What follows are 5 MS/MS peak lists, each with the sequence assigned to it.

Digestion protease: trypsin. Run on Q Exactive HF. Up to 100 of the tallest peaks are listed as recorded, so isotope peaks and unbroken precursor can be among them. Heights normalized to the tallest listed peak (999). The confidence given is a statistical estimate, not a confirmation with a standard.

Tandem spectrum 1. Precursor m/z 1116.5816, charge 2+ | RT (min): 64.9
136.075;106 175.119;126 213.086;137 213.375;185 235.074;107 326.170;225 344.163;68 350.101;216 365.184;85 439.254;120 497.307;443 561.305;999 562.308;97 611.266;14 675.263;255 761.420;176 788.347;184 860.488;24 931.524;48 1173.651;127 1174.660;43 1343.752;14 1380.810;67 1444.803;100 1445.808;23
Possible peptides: {"M[+15.9949]SDPDLITGIIEAVSIPVM[+15.9949]AK": "high"}
Chemical formula: C97H166N22O33S2
Peak assignments: 561.305 [y5]; 497.307 [y5-CH4SO]; 675.263 [b6]; 326.170 [int PDL]; 350.101 [b3]; 788.347 [b7]; 761.420 [y7]; 213.086 [int DP]; 1173.651 [y11]; 439.254 [int PDLI]; 235.074 [b2]; 1444.803 [y14]; 562.308 [y5 M+1]; 365.184 [y3]; 344.163 [int PVM[+15.9949]]; 1380.810 [y14-CH4SO]; 931.524 [y9]; 1174.660 [y11 M+1]; 860.488 [y8]; 1445.808 [y14 M+1]; 1343.752 [y13]; 611.266 [b6-CH4SO]

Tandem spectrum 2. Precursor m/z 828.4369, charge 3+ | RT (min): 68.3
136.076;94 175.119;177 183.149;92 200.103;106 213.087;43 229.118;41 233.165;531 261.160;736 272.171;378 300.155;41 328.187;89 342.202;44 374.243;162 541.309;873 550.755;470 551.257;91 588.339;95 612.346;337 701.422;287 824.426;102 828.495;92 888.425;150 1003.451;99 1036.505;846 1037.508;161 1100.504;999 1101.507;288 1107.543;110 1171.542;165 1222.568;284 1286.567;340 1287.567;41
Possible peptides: {"LFILDVLAQAIDAPDEM[+15.9949]APTAPR": "high"}
Chemical formula: C111H179N27O35S
Peak assignments: 1100.504 [y10]; 541.309 [y5]; 1036.505 [y10-CH4SO]; 261.160 [b2]; 233.165 [a2]; 550.755 [y10²⁺]; 272.171 [y2]; 1286.567 [y12]; 612.346 [y6]; 1101.507 [y10 M+1]; 701.422 [b6]; 1222.568 [y12-CH4SO]; 175.119 [y1]; 1171.542 [y11]; 374.243 [b3]; 1037.508 [y10-CH4SO M+1]; 888.425 [y8]; 1107.543 [y11-CH4SO]; 200.103 [int AQ]; 824.426 [y8-CH4SO]; 1003.451 [y9]; 551.257 [y10²⁺ M+1]; 328.187 [int LDV]; 342.202 [int ILD]; 213.087 [int PD]; 1287.567 [y12 M+1]; 300.155 [int AID]; 229.118 [int LD]

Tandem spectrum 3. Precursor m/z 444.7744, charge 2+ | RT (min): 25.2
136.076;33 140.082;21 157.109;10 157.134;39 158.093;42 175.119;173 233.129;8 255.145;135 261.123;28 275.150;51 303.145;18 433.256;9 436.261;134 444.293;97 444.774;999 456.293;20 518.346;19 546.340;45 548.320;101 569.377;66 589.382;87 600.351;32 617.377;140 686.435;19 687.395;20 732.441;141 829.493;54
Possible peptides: {"RYIIAPR": "high"}
Chemical formula: C41H69N13O9
Peak assignments: 444.774 [parent²⁺]; 175.119 [y1]; 732.441 [y6]; 617.377 [b5]; 255.145 [y2-NH3]; 436.261 [parent-NH3²⁺]; 589.382 [a5]; 569.377 [y5]; 546.340 [b4]; 158.093 [y1-NH3]; 136.076 [immonium Y]; 600.351 [b5-NH3]; 456.293 [y4]; 518.346 [a4]; 303.145 [b2-NH3]; 157.109 [y1-H2O]; 433.256 [b3]

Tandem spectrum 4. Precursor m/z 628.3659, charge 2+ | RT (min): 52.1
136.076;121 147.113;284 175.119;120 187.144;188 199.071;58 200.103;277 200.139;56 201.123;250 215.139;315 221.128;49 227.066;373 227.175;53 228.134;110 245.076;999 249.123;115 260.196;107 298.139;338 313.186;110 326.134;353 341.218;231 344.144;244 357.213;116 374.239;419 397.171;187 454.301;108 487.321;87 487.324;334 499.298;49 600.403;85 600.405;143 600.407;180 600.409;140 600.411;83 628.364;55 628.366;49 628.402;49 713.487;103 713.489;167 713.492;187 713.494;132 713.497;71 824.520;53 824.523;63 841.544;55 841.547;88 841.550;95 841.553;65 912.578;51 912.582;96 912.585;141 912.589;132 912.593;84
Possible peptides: {"EDVAQIILNIK": "high"}
Chemical formula: C56H98N14O18
Peak assignments: 245.076 [b2]; 374.239 [y3]; 227.066 [b2-H2O]; 326.134 [b3-H2O]; 487.324 [y4]; 147.113 [y1]; 200.103 [int AQ]; 344.144 [b3]; 341.218 [int ILN]; 713.492 [y6]; 397.171 [b4-H2O]; 600.407 [y5]; 912.589 [y8]; 357.213 [y3-NH3]; 228.134 [int LN]; 313.186 [int AQI]; 454.301 [int IILN]; 260.196 [y2]; 841.550 [y7]; 824.523 [y7-NH3]; 200.139 [int LN-CO]; 227.175 [int II]; 628.366 [parent²⁺]

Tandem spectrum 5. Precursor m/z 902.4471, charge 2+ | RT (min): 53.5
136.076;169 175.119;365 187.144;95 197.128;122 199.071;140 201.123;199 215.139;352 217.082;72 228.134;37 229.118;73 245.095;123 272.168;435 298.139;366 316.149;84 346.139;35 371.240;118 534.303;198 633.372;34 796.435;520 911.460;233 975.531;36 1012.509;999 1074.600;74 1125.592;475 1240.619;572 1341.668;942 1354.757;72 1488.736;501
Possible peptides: {"ESVFTDITDYVYVPR": "high"}
Chemical formula: C83H122N18O27
Peak assignments: 1012.509 [y8]; 1341.668 [y11]; 1240.619 [y10]; 796.435 [y6]; 1488.736 [y12]; 1125.592 [y9]; 298.139 [b3-H2O]; 175.119 [y1]; 215.139 [int IT]; 911.460 [y7]; 201.123 [int DI-CO]; 534.303 [y4]; 136.076 [immonium Y]; 199.071 [b2-H2O]; 197.128 [int VP]; 371.240 [y3]; 187.144 [int IT-CO]; 316.149 [b3]; 229.118 [int DI]; 217.082 [b2]; 633.372 [y5]